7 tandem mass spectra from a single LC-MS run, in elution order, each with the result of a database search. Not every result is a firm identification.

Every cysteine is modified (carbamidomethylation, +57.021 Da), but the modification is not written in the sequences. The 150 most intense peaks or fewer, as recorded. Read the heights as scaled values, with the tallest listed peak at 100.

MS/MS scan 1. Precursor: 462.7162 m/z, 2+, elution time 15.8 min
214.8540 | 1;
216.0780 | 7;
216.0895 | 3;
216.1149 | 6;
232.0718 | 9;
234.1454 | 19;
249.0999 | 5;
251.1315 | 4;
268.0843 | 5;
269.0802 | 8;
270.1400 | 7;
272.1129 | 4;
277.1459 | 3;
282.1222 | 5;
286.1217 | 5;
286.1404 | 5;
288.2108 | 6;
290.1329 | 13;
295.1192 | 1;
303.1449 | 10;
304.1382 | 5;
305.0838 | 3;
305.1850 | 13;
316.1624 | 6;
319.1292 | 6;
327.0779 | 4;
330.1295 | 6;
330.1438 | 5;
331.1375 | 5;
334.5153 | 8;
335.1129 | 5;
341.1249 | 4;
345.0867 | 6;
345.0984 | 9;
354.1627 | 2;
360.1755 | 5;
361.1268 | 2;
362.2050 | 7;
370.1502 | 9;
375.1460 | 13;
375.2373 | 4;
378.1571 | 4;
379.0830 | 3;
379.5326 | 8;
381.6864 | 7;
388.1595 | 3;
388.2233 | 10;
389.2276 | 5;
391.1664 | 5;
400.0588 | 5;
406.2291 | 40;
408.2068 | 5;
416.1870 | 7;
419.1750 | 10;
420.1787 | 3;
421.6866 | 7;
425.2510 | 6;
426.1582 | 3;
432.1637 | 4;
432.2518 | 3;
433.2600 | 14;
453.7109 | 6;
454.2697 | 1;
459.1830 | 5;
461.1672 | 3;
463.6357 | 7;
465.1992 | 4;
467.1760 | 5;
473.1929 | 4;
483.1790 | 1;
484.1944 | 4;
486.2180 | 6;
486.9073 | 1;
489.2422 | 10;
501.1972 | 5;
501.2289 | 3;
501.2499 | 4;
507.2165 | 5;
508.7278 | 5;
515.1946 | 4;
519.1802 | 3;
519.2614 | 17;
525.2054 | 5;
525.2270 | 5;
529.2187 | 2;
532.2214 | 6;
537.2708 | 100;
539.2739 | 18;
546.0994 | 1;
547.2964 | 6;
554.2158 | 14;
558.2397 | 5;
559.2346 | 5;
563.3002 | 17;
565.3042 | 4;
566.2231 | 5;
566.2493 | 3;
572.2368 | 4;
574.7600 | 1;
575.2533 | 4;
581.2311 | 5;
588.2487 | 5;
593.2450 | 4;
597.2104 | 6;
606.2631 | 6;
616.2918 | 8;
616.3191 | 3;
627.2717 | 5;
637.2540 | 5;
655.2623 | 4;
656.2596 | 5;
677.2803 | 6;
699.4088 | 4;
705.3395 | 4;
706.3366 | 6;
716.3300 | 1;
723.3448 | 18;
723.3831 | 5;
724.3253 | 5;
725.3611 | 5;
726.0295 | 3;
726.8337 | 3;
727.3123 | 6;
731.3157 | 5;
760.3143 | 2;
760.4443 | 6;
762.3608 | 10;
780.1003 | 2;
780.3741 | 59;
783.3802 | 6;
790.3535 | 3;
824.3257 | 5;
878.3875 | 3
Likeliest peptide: GSGWMTASK - 0.99
Chemical formula: C39H61N11O13S | Protein: Complement C1q tumor necrosis factor-related protein 3-like (LOC116036426, A0A8C9XI89) | Protein positions: 156-164 | Measured neutral mass: 923.418 Da
Peak labels: 234.1454 -> y2, 305.1850 -> y3, 370.1502 -> b4-H2O, 375.1460 -> internal GWM, 381.6864 -> y7-H2O(2+), 388.1595 -> b4, 388.2233 -> y4-H2O, 389.2276 -> y4-H2O+i, 391.1664 -> internal MTAS, 406.2291 -> y4, 419.1750 -> internal WMT, 420.1787 -> internal WMT+i, 453.7109 -> parent-H2O(2+), 501.1972 -> b5-H2O, 519.2614 -> y5-H2O, 537.2708 -> y5, 705.3395 -> y6-H2O, 706.3366 -> y6-NH3, 723.3448 -> y6, 760.3143 -> b8-H2O, 762.3608 -> y7-H2O, 780.3741 -> y7

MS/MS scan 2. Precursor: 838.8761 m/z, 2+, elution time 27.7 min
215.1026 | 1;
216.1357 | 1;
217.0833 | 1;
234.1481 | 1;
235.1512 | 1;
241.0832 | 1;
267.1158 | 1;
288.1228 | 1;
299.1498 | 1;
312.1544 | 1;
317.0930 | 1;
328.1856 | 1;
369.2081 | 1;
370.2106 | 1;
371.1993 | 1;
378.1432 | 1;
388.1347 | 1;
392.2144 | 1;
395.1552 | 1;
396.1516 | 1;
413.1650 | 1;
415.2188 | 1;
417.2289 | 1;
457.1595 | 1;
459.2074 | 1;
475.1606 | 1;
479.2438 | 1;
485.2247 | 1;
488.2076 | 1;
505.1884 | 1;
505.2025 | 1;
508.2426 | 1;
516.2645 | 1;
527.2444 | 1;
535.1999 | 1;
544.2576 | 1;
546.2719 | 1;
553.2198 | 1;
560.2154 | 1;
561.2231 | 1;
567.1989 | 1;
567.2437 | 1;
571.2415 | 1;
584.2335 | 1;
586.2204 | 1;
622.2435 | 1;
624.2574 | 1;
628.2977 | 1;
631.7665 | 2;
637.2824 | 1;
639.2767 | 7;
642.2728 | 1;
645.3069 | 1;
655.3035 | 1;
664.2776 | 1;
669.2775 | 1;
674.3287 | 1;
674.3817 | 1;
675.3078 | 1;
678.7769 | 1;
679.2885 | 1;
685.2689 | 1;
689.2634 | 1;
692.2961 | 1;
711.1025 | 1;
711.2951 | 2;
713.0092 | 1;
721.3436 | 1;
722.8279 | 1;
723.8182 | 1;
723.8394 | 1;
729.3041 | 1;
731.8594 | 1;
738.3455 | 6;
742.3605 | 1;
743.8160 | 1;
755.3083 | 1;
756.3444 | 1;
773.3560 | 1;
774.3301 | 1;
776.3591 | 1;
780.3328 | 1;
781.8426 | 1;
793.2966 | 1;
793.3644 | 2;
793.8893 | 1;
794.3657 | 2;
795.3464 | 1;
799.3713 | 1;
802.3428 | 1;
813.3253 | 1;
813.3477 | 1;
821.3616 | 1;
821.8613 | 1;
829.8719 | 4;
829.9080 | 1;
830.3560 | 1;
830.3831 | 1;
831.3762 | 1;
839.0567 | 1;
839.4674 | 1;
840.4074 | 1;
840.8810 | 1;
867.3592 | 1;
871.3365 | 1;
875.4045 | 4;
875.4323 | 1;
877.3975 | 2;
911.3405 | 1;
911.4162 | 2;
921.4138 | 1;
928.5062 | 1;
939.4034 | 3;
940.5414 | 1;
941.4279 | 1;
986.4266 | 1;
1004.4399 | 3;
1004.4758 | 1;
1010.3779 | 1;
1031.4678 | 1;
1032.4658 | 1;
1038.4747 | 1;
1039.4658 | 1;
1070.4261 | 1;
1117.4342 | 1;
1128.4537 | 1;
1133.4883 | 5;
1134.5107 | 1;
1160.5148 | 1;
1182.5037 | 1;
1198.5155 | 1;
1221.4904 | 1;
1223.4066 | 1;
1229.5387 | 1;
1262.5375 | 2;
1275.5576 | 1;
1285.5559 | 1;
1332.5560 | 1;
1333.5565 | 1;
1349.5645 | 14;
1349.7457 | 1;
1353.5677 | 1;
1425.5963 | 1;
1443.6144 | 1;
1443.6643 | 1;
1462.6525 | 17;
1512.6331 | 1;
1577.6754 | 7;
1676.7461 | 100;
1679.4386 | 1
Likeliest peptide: VDLSEEEHVCSSASK - 0.98
Chemical formula: C67H109N19O29S | Measured neutral mass: 1675.738 Da
Peak labels: 215.1026 -> b2, 216.1357 -> y2-H2O, 217.0833 -> internal SE, 234.1481 -> y2, 328.1856 -> b3, 378.1432 -> internal EEH-H2O, 388.1347 -> internal EEE, 392.2144 -> y4, 396.1516 -> internal EEH, 415.2188 -> b4, 459.2074 -> internal LSEE, 479.2438 -> y5, 516.2645 -> a5, 544.2576 -> b5, 567.2437 -> y10(2+), 622.2435 -> y6-NH3, 631.7665 -> y11(2+), 639.2767 -> y6, 655.3035 -> b6-H2O, 722.8279 -> y13-H2O(2+), 738.3455 -> y7, 780.3328 -> y14-H2O(2+), 802.3428 -> b7, 829.8719 -> parent-H2O(2+), 830.3560 -> parent-NH3(2+), 875.4045 -> y8, 911.4162 -> a8, 939.4034 -> b8, 986.4266 -> y9-H2O, 1004.4399 -> y9, 1038.4747 -> b9, 1133.4883 -> y10, 1198.5155 -> b10, 1262.5375 -> y11, 1285.5559 -> b11, 1332.5560 -> y12-NH3, 1349.5645 -> y12, 1425.5963 -> b13-H2O, 1443.6144 -> b13, 1462.6525 -> y13, 1512.6331 -> b14-H2O, 1577.6754 -> y14, 1676.7461 -> parent

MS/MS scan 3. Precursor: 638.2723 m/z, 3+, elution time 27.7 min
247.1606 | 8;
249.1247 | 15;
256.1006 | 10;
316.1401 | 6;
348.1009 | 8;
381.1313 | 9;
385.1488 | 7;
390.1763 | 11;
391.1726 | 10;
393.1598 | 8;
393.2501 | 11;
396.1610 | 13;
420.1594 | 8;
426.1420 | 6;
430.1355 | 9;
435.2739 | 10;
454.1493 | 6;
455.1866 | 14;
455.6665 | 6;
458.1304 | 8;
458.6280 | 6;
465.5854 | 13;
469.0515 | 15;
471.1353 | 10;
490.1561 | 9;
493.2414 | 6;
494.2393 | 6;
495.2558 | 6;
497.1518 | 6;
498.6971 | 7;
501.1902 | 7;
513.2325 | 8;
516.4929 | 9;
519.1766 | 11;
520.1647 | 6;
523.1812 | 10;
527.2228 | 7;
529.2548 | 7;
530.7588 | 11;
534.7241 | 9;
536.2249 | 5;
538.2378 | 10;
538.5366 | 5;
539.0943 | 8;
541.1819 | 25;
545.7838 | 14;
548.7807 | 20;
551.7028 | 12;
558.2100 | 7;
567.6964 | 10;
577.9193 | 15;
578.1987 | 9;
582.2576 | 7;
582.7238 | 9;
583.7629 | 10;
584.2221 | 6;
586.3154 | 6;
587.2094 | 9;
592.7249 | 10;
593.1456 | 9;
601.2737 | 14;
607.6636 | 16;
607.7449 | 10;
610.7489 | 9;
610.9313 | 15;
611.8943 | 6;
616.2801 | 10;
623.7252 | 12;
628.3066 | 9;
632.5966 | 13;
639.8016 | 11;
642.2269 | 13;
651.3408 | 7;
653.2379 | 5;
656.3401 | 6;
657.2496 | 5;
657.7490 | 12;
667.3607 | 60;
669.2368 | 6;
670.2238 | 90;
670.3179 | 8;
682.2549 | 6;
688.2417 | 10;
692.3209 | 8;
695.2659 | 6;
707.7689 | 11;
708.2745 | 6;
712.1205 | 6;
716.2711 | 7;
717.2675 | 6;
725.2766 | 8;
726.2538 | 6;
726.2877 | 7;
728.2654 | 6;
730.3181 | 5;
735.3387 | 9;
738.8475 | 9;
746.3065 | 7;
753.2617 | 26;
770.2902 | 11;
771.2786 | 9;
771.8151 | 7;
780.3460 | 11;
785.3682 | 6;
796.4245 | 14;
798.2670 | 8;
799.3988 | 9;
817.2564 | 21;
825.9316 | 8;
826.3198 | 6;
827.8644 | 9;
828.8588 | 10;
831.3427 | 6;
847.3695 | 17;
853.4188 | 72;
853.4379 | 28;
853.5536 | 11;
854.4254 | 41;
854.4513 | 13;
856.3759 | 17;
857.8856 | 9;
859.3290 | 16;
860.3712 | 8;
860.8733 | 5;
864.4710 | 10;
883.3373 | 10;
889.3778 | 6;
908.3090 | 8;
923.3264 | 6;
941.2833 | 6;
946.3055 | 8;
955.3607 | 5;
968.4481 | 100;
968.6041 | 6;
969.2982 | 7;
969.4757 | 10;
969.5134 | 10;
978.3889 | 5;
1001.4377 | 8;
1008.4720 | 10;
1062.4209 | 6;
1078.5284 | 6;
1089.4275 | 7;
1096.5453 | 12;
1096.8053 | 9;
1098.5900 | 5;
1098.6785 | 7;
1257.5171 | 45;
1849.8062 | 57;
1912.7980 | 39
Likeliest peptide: HGCEGEM[Oxidation]KDGEMTFLR - 0.90
Chemical formula: C77H121N23O28S3 | Measured neutral mass: 1911.795 Da
Peak labels: 435.2739 -> y3, 541.1819 -> b5, 548.7807 -> y9(2+), 623.7252 -> b11(2+), 632.5966 -> parent-NH3(3+), 642.2269 -> a6, 667.3607 -> y5, 670.2238 -> b6, 753.2617 -> b7-CH4SO, 817.2564 -> b7, 853.4188 -> y7, 854.4254 -> y7+i, 968.4481 -> y8, 1078.5284 -> y9-H2O, 1096.5453 -> y9, 1912.7980 -> parent

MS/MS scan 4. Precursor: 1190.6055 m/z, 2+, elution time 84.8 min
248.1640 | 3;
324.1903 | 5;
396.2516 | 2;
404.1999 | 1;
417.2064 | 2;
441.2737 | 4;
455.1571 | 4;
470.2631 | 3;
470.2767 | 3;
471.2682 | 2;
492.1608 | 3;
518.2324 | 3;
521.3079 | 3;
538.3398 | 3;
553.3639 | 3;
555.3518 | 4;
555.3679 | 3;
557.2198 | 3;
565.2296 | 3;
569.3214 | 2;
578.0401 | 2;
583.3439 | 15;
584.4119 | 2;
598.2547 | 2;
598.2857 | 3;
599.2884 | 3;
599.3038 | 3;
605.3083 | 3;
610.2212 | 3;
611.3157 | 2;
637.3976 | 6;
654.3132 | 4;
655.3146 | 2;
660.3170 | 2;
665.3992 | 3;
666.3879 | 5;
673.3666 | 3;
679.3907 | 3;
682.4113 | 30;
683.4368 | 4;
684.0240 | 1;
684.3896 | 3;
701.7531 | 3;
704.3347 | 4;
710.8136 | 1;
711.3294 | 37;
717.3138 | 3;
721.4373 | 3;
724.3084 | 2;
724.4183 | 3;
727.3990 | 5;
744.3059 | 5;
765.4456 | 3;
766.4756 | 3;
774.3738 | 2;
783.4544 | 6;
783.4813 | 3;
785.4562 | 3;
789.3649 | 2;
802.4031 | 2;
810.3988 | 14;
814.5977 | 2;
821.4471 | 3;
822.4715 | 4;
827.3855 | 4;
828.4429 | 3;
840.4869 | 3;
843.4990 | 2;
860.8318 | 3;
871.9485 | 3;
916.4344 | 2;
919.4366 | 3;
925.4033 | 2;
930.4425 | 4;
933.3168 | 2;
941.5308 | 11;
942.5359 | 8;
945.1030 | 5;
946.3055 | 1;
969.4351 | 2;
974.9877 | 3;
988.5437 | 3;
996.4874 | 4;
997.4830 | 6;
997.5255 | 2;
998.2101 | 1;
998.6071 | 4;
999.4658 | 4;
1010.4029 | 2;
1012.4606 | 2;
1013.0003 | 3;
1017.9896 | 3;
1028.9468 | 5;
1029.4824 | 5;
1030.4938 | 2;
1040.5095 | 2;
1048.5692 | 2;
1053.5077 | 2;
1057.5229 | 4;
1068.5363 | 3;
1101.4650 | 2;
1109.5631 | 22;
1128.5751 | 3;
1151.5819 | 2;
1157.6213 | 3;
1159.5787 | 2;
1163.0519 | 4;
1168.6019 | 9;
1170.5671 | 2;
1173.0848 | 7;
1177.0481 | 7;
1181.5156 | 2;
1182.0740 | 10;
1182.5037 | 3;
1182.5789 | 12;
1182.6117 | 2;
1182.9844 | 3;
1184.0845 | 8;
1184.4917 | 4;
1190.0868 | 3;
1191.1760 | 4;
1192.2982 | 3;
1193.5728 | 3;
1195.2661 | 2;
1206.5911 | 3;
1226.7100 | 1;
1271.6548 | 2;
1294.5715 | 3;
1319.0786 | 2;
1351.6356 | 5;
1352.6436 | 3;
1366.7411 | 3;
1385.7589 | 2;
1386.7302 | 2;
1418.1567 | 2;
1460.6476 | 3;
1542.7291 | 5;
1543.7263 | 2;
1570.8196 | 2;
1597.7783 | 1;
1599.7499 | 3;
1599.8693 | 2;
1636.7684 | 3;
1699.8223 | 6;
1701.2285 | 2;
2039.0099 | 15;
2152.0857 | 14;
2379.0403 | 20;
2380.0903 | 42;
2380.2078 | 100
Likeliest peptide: EVIQLVTGTDTNIWVGGYDATK - 0.99
Chemical formula: C106H166N26O36 | Protein: C-type lectin domain-containing protein (LOC116034125, A0A8D0AFU2) | Protein positions: 85-106 | Measured neutral mass: 2379.196 Da
Peak labels: 248.1640 -> y2, 324.1903 -> b3-H2O, 417.2064 -> y4-NH3, 470.2631 -> b4, 471.2682 -> b4+i, 555.3518 -> a5, 583.3439 -> b5, 654.3132 -> y6, 655.3146 -> y6+i, 665.3992 -> b6-NH3, 682.4113 -> b6, 711.3294 -> y7, 765.4456 -> b7-H2O, 783.4544 -> b7, 810.3988 -> y8, 822.4715 -> b8-H2O, 840.4869 -> b8, 941.5308 -> b9, 942.5359 -> b9+i, 996.4874 -> y9, 1109.5631 -> y10, 1157.6213 -> b11, 1182.0740 -> parent-NH3(2+), 1182.5789 -> parent-NH3(2+)+i, 1206.5911 -> y11-NH3, 1271.6548 -> b12, 1366.7411 -> b13-H2O, 1570.8196 -> b14, 1597.7783 -> y15, 2039.0099 -> y19, 2152.0857 -> y20, 2380.2078 -> parent

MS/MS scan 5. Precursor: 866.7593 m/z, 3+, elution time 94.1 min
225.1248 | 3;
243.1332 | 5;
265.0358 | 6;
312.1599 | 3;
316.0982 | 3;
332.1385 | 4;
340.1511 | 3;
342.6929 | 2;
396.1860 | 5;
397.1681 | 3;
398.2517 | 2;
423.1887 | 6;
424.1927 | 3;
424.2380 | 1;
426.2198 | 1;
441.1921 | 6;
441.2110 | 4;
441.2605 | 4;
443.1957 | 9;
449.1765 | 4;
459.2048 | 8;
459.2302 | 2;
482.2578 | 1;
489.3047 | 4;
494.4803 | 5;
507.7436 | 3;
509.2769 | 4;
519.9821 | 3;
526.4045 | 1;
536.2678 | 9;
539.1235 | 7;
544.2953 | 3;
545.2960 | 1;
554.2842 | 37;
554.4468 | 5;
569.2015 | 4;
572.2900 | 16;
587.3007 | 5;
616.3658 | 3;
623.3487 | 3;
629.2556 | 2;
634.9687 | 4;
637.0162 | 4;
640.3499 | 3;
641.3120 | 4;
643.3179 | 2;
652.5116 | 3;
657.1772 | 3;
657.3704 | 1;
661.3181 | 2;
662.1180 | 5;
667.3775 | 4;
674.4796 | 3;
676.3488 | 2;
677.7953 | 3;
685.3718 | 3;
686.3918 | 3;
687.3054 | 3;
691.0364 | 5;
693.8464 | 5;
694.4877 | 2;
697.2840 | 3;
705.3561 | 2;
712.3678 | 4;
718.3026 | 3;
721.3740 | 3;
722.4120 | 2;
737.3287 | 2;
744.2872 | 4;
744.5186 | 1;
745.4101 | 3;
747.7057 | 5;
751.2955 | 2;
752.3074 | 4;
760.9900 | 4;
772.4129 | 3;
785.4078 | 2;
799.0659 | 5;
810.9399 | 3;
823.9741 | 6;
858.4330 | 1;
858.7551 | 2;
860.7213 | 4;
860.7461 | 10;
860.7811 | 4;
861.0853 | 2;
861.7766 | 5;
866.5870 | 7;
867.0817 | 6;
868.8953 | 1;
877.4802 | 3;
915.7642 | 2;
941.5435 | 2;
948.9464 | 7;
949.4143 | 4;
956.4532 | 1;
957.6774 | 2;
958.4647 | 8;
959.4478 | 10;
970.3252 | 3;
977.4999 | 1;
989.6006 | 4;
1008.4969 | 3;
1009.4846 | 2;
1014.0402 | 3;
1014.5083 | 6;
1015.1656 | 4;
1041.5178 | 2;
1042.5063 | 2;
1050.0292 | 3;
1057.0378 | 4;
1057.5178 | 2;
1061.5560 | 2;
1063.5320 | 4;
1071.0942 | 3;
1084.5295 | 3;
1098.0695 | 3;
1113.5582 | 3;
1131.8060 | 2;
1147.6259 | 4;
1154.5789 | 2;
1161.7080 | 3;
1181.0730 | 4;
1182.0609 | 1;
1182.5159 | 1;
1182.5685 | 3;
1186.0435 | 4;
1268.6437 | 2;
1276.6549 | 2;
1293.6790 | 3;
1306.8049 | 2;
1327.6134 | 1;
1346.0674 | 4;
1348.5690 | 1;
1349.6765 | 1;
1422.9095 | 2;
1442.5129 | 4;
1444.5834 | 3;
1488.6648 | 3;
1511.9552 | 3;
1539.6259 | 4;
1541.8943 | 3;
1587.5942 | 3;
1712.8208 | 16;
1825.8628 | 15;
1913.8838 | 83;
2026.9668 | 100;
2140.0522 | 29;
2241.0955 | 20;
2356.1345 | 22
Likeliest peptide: ELDTLISDSMAELAAYRDDIQTK - 0.90
Chemical formula: C110H180N28O42S | Protein: Apolipoprotein Eb (apoeb, A0A8D0A7W0) | Protein positions: 63-85 | Measured neutral mass: 2597.256 Da
Peak labels: 225.1248 -> b2-H2O, 243.1332 -> b2, 340.1511 -> b3-H2O, 441.1921 -> b4-H2O, 459.2048 -> b4, 489.3047 -> y4, 544.2953 -> a5, 545.2960 -> a5+i, 554.2842 -> b5-H2O, 572.2900 -> b5, 587.3007 -> y5-NH3, 685.3718 -> b6, 747.7057 -> y20(3+), 772.4129 -> b7, 858.4330 -> y7-NH3, 860.7461 -> parent-H2O(3+), 861.0853 -> parent-H2O(3+)+i, 948.9464 -> y17-NH3(2+), 956.4532 -> b9-H2O, 1276.6549 -> y11-NH3, 1293.6790 -> y11, 1913.8838 -> y17, 2026.9668 -> y18, 2140.0522 -> y19, 2241.0955 -> y20, 2356.1345 -> y21

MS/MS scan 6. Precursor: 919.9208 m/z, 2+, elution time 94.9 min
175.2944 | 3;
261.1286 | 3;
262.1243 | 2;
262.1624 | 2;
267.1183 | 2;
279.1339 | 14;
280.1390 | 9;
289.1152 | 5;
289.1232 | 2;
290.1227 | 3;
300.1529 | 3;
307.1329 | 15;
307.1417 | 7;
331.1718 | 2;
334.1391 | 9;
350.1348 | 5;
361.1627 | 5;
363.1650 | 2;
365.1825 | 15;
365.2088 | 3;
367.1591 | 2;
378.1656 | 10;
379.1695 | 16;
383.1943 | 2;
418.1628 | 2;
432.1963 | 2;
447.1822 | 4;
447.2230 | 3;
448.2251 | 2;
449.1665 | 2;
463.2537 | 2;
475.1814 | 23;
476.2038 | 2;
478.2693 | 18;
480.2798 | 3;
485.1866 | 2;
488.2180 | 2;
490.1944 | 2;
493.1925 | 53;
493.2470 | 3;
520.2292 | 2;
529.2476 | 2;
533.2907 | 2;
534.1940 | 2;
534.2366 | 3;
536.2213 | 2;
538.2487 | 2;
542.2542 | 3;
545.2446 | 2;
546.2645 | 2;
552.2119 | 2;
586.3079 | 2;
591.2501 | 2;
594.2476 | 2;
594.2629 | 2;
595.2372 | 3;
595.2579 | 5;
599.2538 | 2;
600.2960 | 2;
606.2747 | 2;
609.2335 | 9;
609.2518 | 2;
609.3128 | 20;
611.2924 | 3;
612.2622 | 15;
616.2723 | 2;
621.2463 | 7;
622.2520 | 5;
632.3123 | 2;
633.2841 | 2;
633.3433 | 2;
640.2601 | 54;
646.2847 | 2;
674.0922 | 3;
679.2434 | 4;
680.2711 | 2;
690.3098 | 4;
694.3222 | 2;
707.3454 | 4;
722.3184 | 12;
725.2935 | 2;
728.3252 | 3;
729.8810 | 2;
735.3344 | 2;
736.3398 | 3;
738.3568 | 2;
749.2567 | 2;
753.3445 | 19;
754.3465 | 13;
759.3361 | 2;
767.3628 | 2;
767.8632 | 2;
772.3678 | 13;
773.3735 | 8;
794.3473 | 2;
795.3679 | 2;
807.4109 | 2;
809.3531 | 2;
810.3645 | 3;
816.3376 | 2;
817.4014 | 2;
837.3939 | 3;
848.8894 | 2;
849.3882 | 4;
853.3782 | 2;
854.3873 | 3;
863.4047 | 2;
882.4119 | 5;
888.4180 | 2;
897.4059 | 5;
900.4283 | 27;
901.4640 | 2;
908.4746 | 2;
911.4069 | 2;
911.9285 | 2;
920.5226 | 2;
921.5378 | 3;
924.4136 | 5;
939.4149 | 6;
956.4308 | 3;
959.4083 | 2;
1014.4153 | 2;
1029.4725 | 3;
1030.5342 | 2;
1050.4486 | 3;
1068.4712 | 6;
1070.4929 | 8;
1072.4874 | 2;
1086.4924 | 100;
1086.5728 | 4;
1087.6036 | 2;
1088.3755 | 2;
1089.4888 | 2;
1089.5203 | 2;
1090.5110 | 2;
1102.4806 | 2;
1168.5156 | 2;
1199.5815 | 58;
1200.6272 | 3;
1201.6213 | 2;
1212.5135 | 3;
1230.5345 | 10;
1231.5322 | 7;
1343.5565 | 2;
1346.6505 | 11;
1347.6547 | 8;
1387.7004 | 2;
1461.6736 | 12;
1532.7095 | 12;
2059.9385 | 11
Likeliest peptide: CNAFFIDLVSSMCFK - 0.40; or other - 0.60
Measured neutral mass: 1837.827 Da
Peak labels: 475.1814 -> b4-H2O, 493.1925 -> b4, 600.2960 -> y10(2+), 612.2622 -> a5, 640.2601 -> b5, 735.3344 -> b6-H2O, 738.3568 -> y12-H2O(2+), 753.3445 -> b6, 754.3465 -> b6+i, 911.4069 -> parent-NH3(2+), 1068.4712 -> y9-H2O, 1086.4924 -> y9, 1199.5815 -> y10, 1346.6505 -> y11, 1347.6547 -> y11+i

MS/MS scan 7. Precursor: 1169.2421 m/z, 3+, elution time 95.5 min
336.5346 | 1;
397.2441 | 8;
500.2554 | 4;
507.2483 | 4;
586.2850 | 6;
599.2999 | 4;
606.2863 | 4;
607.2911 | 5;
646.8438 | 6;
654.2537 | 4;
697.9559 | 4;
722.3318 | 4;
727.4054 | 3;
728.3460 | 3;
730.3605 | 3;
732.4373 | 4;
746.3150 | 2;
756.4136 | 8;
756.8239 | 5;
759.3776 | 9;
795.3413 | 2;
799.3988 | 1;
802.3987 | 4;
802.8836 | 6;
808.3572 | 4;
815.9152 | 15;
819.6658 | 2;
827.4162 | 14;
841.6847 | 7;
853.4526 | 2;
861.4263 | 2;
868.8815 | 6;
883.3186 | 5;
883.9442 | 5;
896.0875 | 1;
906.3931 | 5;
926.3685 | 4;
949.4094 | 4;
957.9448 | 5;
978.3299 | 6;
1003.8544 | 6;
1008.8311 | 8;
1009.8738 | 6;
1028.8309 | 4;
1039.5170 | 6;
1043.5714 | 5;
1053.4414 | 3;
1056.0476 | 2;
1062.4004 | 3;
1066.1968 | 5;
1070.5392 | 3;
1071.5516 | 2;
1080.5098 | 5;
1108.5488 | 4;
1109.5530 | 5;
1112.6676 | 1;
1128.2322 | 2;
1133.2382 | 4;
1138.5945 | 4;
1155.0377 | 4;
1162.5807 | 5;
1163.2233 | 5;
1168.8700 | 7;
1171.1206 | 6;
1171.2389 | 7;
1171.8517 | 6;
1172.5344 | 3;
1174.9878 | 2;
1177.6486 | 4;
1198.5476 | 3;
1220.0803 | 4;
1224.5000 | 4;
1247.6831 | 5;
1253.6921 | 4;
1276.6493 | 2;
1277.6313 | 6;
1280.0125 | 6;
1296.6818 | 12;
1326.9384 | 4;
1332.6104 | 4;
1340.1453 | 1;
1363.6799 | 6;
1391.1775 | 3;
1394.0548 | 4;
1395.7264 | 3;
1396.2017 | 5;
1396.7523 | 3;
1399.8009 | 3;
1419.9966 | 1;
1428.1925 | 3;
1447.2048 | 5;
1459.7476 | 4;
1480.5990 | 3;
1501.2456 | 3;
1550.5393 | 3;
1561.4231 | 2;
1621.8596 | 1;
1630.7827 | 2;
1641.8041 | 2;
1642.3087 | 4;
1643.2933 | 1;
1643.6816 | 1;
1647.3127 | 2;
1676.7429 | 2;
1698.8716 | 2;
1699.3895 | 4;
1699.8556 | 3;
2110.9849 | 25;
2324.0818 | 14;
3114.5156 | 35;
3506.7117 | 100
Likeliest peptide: VLEEEQVELINVPVPEFGDGDPADIVHDFQR - 0.90
Chemical formula: C156H237N39O53 | Measured neutral mass: 3504.704 Da
Peak labels: 599.2999 -> y10(2+), 728.3460 -> b6, 827.4162 -> b7, 949.4094 -> y17-NH3(2+), 957.9448 -> y17(2+), 1163.2233 -> parent-H2O(3+), 1296.6818 -> b11, 1340.1453 -> y24(2+), 1395.7264 -> b12, 1647.3127 -> y29(2+), 2110.9849 -> y19, 2324.0818 -> y21

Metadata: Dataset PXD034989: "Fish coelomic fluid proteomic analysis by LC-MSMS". Enzymatic digestion was performed using trypsin. Data acquired on timsTOF Pro.